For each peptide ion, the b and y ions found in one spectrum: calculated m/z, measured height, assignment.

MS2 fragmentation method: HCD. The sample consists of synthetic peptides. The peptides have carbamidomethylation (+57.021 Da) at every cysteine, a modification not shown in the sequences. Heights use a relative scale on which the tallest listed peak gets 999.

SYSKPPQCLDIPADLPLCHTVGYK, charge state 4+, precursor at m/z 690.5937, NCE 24
147.113 25 y1
251.103 291 b2
338.135 38 b3
367.198 25 y3
466.230 25 b4
474.716 25 b8(2+)
490.919 291 y13(3+)
528.613 25 y14(3+)
537.774 190 y9(2+)
588.771 89 b10(2+)
594.316 253 y10(2+)
645.313 25 b11(2+)
651.829 38 y11(2+)
657.994 13 y17(3+)
687.348 51 y12(2+)
704.373 38 y6
735.874 999 y13(2+)
765.370 329 b20(3+)
788.394 38 b7
792.416 114 y14(2+)
808.080 63 y21(3+)
837.091 784 y22(3+)
849.930 164 y15(2+)
864.403 38 y7
891.445 25 y23(3+)
906.472 51 y16(2+)
948.424 25 b8
977.487 25 y8
986.487 51 y17(2+)
1074.540 190 y9
1099.043 13 y19(2+)
1147.569 38 y20(2+)
1176.535 101 b10
1187.624 25 y10
1289.620 51 b11
1302.651 13 y11
1470.741 25 y13

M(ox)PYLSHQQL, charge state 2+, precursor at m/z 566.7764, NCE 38
132.102 666 y1
245.095 906 b2
260.160 278 y2
373.171 185 b6(2+)
388.219 278 y3
408.159 999 b3
437.200 166 b7(2+)
521.243 296 b4
525.278 703 y4
608.275 462 b5
612.310 925 y5
725.394 703 y6
745.334 296 b6
873.392 148 b7
888.457 537 y7
985.510 351 y8

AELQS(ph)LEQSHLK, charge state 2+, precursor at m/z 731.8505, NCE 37
147.113 420 y1
201.087 999 b2
260.197 280 y2
314.171 190 b3
371.198 60 y6(2+)
397.256 320 y3
484.288 260 y4
612.346 310 y5
741.389 470 y6
854.473 320 y7

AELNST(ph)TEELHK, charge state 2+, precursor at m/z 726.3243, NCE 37
147.113 160 y1
201.087 999 b2
284.172 490 y2
314.171 130 b3
397.256 240 y3
428.214 40 b4
526.298 130 y4
655.341 130 y5
756.389 300 y6
1138.478 70 y9

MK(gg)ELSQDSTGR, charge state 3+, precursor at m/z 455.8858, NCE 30
175.119 100 y1
210.614 20 y4(2+)
232.140 170 y2
308.660 20 b4(2+)
332.156 20 y6(2+)
333.188 290 y3
352.176 80 b5(2+)
374.186 70 b2
416.205 20 b6(2+)
420.220 759 y4
503.228 200 b3
517.235 110 b8(2+)
535.247 999 y5
616.312 260 b4
617.805 30 y10(2+)
663.306 180 y6
703.344 110 b5
750.338 60 y7
831.403 10 b6
863.422 20 y8
992.464 10 y9

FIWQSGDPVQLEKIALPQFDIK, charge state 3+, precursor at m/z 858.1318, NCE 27
147.113 30 y1
260.197 150 y2
261.160 300 b2
374.205 10 y6(2+)
375.224 30 y3
447.239 140 b3
522.292 30 y4
575.298 80 b4
586.856 30 y10(2+)
650.351 10 y5
651.377 20 y11(2+)
662.330 60 b5
707.919 20 y12(2+)
747.404 420 y6
771.948 30 y13(2+)
834.378 30 b7
856.954 10 b15(2+)
860.488 110 y7
870.009 480 y15(2+)
927.522 60 y16(2+)
931.525 140 y8
956.033 320 y17(2+)
999.549 999 y18(2+)
1044.609 80 y9
1063.578 310 y19(2+)
1156.618 430 y20(2+)
1157.099 539 b20(2+)
1172.704 40 y10
1213.641 10 b21(2+)
1301.746 30 y11
1414.830 20 y12
1542.889 10 y13

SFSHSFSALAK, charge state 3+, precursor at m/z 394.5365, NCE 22
147.113 80 y1
218.150 90 y2
235.108 100 b2
331.234 70 y3
402.271 70 y4
430.735 190 y8(2+)
459.199 20 b4
474.251 999 y9(2+)
489.303 140 y5
546.231 20 b5
547.785 360 y10(2+)
636.372 60 y6
693.299 10 b6
723.404 220 y7
780.331 10 b7
851.368 20 b8

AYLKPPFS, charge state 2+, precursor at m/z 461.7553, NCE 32
106.050 40 y1
235.108 110 b2
253.118 30 y2
287.173 20 b5(2+)
335.700 20 b6(2+)
350.171 70 y3
447.224 999 y4
476.287 20 b4
573.340 70 b5
575.319 140 y5
688.403 110 y6

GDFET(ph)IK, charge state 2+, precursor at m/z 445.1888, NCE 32
147.113 999 y1
173.056 889 b2
260.197 839 y2
320.124 70 b3
359.165 529 y5(2+)
441.211 190 y3
570.253 729 y4
717.322 739 y5

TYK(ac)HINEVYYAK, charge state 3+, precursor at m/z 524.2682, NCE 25
147.113 110 y1
218.150 40 y2
265.118 90 b2
381.213 40 y3
400.208 70 b6(2+)
435.224 20 b3
464.730 120 b7(2+)
500.261 50 y8(2+)
514.264 20 b8(2+)
544.277 210 y4
568.790 110 y9(2+)
595.796 20 b9(2+)
643.345 100 y5
653.843 999 y10(2+)
685.367 20 b5
735.375 320 y11(2+)
772.388 90 y6
886.430 90 y7
928.452 60 b7
999.515 40 y8
1027.521 20 b8
1136.573 20 y9
1190.584 20 b9

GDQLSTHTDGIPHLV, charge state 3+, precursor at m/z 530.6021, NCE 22
118.086 20 y1
173.056 190 b2
231.170 20 y2
301.114 310 b3
414.198 100 b4
426.235 10 y8(2+)
465.282 230 y4
494.764 60 y9(2+)
501.230 20 b5
545.288 150 y10(2+)
563.262 20 b11(2+)
588.804 999 y11(2+)
635.388 40 y6
645.346 769 y12(2+)
680.318 20 b13(2+)
709.375 290 y13(2+)
750.414 30 y7
851.462 20 y8
1012.433 20 b10

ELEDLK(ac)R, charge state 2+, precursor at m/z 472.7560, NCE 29
175.119 360 y1
243.134 130 b2
287.171 30 y4(2+)
345.224 490 y2
351.693 10 y5(2+)
408.235 20 y6(2+)
458.309 480 y3
573.336 899 y4
702.378 999 y5
815.462 50 y6

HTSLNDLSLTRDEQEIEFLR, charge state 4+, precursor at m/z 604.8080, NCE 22
175.119 10 y1
277.140 10 b5(2+)
326.146 20 b3
334.654 110 b6(2+)
339.203 30 y5(2+)
391.196 100 b7(2+)
434.712 80 b8(2+)
435.271 90 y3
439.230 20 b4
537.597 10 b14(3+)
553.273 30 b5
564.314 280 y4
580.611 10 b15(3+)
619.828 10 b11(2+)
667.839 30 y10(2+)
668.300 500 b6
677.398 100 y5
718.362 200 y11(2+)
741.863 60 b13(2+)
774.904 240 y12(2+)
781.384 70 b7
805.892 140 b14(2+)
818.420 999 y13(2+)
868.416 30 b8
870.413 320 b15(2+)
874.963 50 y14(2+)
926.955 30 b16(2+)